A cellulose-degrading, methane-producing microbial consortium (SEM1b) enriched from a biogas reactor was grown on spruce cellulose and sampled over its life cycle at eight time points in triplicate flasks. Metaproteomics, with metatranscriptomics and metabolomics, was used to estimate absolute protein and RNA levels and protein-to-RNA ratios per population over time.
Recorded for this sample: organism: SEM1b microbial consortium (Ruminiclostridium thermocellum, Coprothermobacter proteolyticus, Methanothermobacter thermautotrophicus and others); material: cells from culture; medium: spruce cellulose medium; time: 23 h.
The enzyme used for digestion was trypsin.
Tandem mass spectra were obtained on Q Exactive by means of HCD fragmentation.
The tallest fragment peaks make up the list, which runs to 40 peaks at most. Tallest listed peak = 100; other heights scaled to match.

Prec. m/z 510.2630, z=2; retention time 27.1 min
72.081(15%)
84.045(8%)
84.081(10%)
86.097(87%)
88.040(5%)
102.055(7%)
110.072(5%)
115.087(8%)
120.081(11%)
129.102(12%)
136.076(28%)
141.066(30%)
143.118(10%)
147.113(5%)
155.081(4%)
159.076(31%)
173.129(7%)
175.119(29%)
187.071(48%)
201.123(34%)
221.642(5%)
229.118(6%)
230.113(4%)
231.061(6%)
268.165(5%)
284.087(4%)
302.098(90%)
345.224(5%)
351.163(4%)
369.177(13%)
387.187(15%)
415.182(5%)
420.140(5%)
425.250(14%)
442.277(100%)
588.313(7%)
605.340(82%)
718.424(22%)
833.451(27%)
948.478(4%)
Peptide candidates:
#1 ADDIYPGLR - firm, 99%
Calculated monoisotopic mass: 1018.5084 Da | Precursor mass error: +3.0 ppm | Explained intensity: 81% | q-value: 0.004 | Protein: Coagulation factor 5/8 type domain protein (Cthe_0821, A3DDM7) | Location: 26-34 | Taxon: Acetivibrio thermocellus | Neutral mass: 1018.511 Da | Specificity: one end was not made by the enzyme | Order not shown by the fragments: G7-L8
Peak assignments: 175.119 y1 +R, 345.224 y3 +GL, 442.277 y4 +P, 221.642 y4^2, 605.340 y5 +Y, 718.424 y6 +I, 833.451 y7 +D, 948.478 y8 +D, 187.071 b2 +AD, 302.098 b3 +D, 415.182 b4 +I, 425.250 y4-NH3, 588.313 y5-NH3, 284.087 b3-H2O, 159.076 a2, 387.187 a4, 155.081 internal PG, 201.123 internal DI-CO, 229.118 internal DI, 231.061 internal DD, 268.165 internal PGL, 86.097 Imm-L/I, 88.040 Imm-D, 136.076 Imm-Y